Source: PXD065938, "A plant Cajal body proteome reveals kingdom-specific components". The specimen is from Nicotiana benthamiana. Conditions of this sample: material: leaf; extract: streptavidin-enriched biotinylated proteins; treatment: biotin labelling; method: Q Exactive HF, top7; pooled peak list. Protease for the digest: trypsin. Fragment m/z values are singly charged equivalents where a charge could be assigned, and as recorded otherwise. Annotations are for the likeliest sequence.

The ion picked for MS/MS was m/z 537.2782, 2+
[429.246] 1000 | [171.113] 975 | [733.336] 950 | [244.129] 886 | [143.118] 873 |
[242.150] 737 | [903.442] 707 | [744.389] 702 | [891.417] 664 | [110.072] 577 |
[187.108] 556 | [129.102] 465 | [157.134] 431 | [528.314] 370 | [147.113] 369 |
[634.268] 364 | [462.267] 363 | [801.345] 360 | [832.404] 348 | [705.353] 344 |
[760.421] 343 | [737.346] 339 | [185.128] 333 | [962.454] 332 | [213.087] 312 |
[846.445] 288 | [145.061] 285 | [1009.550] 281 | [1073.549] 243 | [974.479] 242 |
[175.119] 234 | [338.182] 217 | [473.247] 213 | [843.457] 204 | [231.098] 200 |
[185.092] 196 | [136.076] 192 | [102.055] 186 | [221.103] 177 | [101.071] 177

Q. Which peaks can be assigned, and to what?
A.
y1: 147.113
y6: 634.268
y7: 733.336
y8: 832.404
y9: 903.442
y10: 974.479
b2: 171.113
b3: 242.150
y1-H2O: 129.102
a2: 143.118
precursor: 1073.549
imm. E: 102.055

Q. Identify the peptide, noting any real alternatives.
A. VAAVVEDDGAK (99%)

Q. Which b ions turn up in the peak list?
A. b2 and b3.

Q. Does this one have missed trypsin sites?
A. No missed cleavages.

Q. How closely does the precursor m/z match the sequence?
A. Taking 537.2773 as the calculated m/z, the error equals +1.7 ppm.